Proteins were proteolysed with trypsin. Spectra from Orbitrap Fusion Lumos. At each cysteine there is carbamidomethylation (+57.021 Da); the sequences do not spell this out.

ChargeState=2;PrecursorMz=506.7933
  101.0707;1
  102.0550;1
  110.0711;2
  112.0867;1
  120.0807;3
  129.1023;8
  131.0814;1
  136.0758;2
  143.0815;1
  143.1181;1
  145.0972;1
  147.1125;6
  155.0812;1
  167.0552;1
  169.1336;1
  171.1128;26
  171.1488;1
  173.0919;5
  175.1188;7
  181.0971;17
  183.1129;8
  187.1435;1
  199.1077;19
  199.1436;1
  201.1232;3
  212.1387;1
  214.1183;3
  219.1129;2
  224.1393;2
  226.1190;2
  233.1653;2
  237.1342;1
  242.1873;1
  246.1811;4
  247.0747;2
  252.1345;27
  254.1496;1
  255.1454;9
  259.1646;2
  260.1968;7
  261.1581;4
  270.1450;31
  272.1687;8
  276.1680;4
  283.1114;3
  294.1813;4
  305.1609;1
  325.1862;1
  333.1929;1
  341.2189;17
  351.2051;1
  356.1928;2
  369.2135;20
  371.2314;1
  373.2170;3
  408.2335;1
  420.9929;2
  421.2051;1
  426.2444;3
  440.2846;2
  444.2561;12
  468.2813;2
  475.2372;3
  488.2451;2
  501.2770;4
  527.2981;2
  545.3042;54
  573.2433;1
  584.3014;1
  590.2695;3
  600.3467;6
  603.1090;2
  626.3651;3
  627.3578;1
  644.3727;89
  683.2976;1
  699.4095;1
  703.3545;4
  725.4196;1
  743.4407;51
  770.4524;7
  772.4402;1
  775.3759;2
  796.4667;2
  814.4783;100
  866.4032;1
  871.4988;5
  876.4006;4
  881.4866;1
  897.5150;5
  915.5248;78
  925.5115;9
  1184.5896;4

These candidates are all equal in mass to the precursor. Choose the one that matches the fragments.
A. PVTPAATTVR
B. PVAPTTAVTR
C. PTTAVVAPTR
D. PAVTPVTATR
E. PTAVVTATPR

E, sequence PTAVVTATPR. A count of matched b and y ions gives 2 for A, 4 for B, 8 for C, 6 for D and 13 for E.

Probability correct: 99%
Peak labels:
112.0867,imm. R-17
145.0972,int TA-28
155.0812,int TA-18
171.1128,a2
171.1488,int VV-28
173.0919,int TA
175.1188,y1
181.0971,b2-18
183.1129,int VT-18
199.1077,b2
199.1436,int VV
201.1232,int VT
252.1345,b3-18
255.1454,y2-17
270.1450,b3
272.1687,y2
341.2189,a4
351.2051,b4-18
356.1928,y3-17
369.2135,b4
371.2314,int TAVV
373.2170,y3
426.2444,y4-18
440.2846,a5
444.2561,y4
468.2813,b5
527.2981,y5-18
545.3042,y5
626.3651,y6-18
644.3727,y6
743.4407,y7
796.4667,y8-18
814.4783,y8
897.5150,y9-18
915.5248,y9